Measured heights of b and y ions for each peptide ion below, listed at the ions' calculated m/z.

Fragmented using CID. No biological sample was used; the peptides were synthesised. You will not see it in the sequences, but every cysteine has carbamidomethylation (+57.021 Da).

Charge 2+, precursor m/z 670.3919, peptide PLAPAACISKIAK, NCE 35
    211.144  14 <b2>
    218.150  3 <y2>
    282.181  27 <b3>
    331.234  3 <y3>
    379.234  2 <b4>
    445.760  1 <y8^2>
    450.271  3 <b5>
    459.329  2 <y4>
    481.279  2 <y9^2>
    505.279  2 <b10^2>
    521.308  9 <b6>
    529.805  65 <y10^2>
    546.361  5 <y5>
    561.821  2 <b11^2>
    565.324  100 <y11^2>
    597.339  6 <b12^2>
    621.866  11 <y12^2>
    659.445  5 <y6>
    681.339  3 <b7>
    794.423  5 <b8>
    819.476  11 <y7>
    881.455  2 <b9>
    890.513  9 <y8>
    961.550  5 <y9>
    1009.550  4 <b10>
    1058.603  97 <y10>
    1122.634  7 <b11>
    1129.640  15 <y11>
    1193.671  6 <b12>

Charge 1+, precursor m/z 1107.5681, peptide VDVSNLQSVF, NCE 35
    480.245  8 <y4>
    515.246  3 <b5>
    593.329  8 <y5>
    628.330  14 <b6>
    756.389  22 <b7>
    794.404  3 <y7>
    843.421  20 <b8>
    893.473  3 <y8>
    942.489  100 <b9>
    1008.500  3 <y9>

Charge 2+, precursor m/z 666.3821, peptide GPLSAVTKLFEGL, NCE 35
    268.166  9 <b3>
    318.166  12 <y3>
    355.198  9 <b4>
    404.234  2 <y7^2>
    426.235  24 <b5>
    465.234  18 <y4>
    489.287  3 <y9^2>
    507.803  26 <b10^2>
    525.303  31 <b6>
    572.324  26 <b11^2>
    578.318  26 <y5>
    589.345  5 <y11^2>
    600.835  67 <b12^2>
    626.351  26 <b7>
    637.871  19 <y12^2>
    706.413  42 <y6>
    754.446  24 <b8>
    807.461  100 <y7>
    867.530  45 <b9>
    906.529  93 <y8>
    977.567  38 <y9>
    1014.598  68 <b10>
    1064.599  41 <y10>
    1143.641  36 <b11>
    1177.683  5 <y11>
    1200.662  4 <b12>

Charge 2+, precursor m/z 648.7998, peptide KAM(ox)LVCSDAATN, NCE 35
    234.108  26 <y2>
    305.146  7 <y3>
    347.175  4 <b3>
    360.183  2 <b6^2>
    376.183  3 <y4>
    460.259  14 <b4>
    461.212  4 <b8^2>
    491.210  4 <y5>
    496.731  5 <b9^2>
    532.249  25 <b10^2>
    559.327  100 <b5>
    578.242  16 <y6>
    582.773  100 <b11^2>
    719.358  23 <b6>
    738.272  67 <y7>
    806.390  10 <b7>
    837.341  11 <y8>
    921.417  15 <b8>
    950.425  5 <y9>
    992.454  34 <b9>
    1063.491  100 <b10>
    1097.460  2 <y10>
    1164.539  42 <b11>
    1168.497  2 <y11>

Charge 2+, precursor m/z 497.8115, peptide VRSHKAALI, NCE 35
    245.186  3 <y2>
    256.177  4 <b2>
    304.685  2 <b5^2>
    340.204  3 <b6^2>
    375.722  12 <b7^2>
    432.264  100 <b8^2>
    480.268  11 <b4>
    515.355  2 <y5>
    608.363  8 <b5>
    679.400  4 <b6>
    739.446  1 <y7>
    750.437  5 <b7>